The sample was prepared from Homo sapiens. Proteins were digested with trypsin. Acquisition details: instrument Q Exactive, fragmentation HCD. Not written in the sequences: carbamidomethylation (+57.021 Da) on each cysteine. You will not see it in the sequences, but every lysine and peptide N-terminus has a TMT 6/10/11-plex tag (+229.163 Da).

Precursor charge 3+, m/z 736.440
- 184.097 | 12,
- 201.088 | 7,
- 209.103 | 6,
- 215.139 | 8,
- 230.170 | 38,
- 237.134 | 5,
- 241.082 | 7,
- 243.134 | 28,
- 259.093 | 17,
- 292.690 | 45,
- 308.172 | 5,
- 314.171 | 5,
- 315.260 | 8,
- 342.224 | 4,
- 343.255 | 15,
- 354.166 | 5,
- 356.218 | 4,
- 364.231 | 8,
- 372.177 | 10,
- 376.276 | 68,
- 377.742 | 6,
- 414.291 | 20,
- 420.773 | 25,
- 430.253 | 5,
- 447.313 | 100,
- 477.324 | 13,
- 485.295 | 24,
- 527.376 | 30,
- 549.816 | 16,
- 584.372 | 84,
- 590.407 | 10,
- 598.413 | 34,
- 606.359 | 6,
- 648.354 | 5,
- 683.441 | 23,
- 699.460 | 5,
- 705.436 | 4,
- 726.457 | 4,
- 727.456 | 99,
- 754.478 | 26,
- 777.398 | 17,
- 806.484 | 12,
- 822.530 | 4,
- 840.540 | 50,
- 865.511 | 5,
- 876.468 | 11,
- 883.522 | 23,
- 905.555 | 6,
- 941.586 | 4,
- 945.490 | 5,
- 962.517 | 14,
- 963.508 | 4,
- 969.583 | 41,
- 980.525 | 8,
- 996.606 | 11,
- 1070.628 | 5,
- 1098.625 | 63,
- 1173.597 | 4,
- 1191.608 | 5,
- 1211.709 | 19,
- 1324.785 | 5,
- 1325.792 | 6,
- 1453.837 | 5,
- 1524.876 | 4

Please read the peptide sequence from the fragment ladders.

A neutral mass of 2206.298 Da follows from the precursor at m/z 736.440 with charge 3+.

For the y series, read from the C-terminus and start from water plus a proton (19.018):
y1 376.276: +357.258 = K(+229.16)
y2 447.313: +71.037 = A
y3 584.372: +137.059 = H
y4 683.441: +99.069 = V
y5 754.478: +71.037 = A
y6 883.522: +129.044 = E
y7 996.606: +113.084 = L/I
From the final y ion to the full peptide (MH+): 1210.70 = residues not identified by this step

With a proton (1.007) as the starting point, the b ladder from the N-terminus reads:
b1 343.255: +342.248 = L/I with the terminal +229.16
b2 414.291: +71.036 = A
b3 527.376: +113.085 = L/I
b4 598.413: +71.037 = A
b5 727.456: +129.043 = E
b6 840.540: +113.084 = L/I
b7 969.583: +129.043 = E
b8 1098.625: +129.042 = E
b9 1211.709: +113.084 = L/I
b10 1324.785: +113.076 = L/I
b11 1453.837: +129.052 = E
b12 1524.876: +71.039 = A

With a calculated mass of 2206.298 Da, LALAELEELLEAVHAK is the matched peptide. The steps do not tell L from I, so the letters chosen there are not shown by the ladders.

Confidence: 99%
Assignments: 376.276 (y1); 447.313 (y2); 584.372 (y3); 292.690 (y3++); 683.441 (y4); 342.224 (y4++); 754.478 (y5); 377.742 (y5++); 883.522 (y6); 996.606 (y7); 343.255 (b1); 414.291 (b2); 527.376 (b3); 598.413 (b4); 727.456 (b5); 840.540 (b6); 969.583 (b7); 1098.625 (b8); 1211.709 (b9); 1324.785 (b10); 1453.837 (b11); 1524.876 (b12); 865.511 (y6-H2O); 822.530 (b6-H2O); 315.260 (a1); 699.460 (a5); 941.586 (a7); 1070.628 (a8); 201.088 (internal AE); 209.103 (internal HA); 215.139 (internal EL-CO); 237.134 (internal VH); 241.082 (internal EE-H2O); 243.134 (internal EL); 259.093 (internal EE); 308.172 (internal AVH); 314.171 (internal LAE); 354.166 (internal ELE-H2O); 356.218 (internal ELL); 372.177 (internal ELE); 230.170 (intact tag); 1325.792 (b10 13C)